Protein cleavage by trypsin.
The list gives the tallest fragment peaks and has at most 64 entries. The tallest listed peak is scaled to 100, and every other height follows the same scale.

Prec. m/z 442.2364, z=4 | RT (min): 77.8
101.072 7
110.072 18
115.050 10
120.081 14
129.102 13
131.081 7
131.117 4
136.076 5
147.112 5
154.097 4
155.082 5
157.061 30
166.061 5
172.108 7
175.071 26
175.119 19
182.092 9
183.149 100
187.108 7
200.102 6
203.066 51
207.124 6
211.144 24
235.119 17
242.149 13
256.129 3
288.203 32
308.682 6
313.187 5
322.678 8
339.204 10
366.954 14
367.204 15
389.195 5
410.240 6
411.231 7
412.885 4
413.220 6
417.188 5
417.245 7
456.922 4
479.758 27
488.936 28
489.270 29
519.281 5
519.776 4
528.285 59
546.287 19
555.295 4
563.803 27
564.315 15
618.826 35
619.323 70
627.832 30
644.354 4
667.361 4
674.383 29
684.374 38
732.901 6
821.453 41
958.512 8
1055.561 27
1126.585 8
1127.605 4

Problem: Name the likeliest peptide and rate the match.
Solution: SDVPIQAPHFKEELR
Conf.: near certain, 99%
Also possible: none found

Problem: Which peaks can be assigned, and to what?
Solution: y1 +R at 175.119; y2 +L at 288.203; y3 +E at 417.245; y4 +E at 546.287; y5 +K at 674.383; y6 +F at 821.453; y6 2+ at 411.231; y7 +H at 958.512; y7 2+ at 479.758; y8 +P at 1055.561; y8 2+ at 528.285; y9 2+ +A at 563.803; y10 2+ +Q at 627.832; y11 2+ +I at 684.374; y12 2+ +P at 732.901; y12 3+ at 488.936; y12 4+ at 366.954; b2 +SD at 203.066; y8-H2O 2+ at 519.281; y8-NH3 2+ at 519.776; y9-NH3 2+ at 555.295; y10-H2O 2+ at 618.826; y10-NH3 2+ at 619.323; a2 at 175.071; QA-CO internal at 172.108; PI-CO internal at 183.149; QA internal at 200.102; PH-CO internal at 207.124; PI internal at 211.144; PH internal at 235.119; IQ internal at 242.149; IQA internal at 313.187; PIQ internal at 339.204; PIQA internal at 410.240; PIQAPH internal at 644.354; imm(Q) at 101.072; imm(H) at 110.072; imm(F) at 120.081; y12 4+ iso1 at 367.204; y12 3+ iso1 at 489.270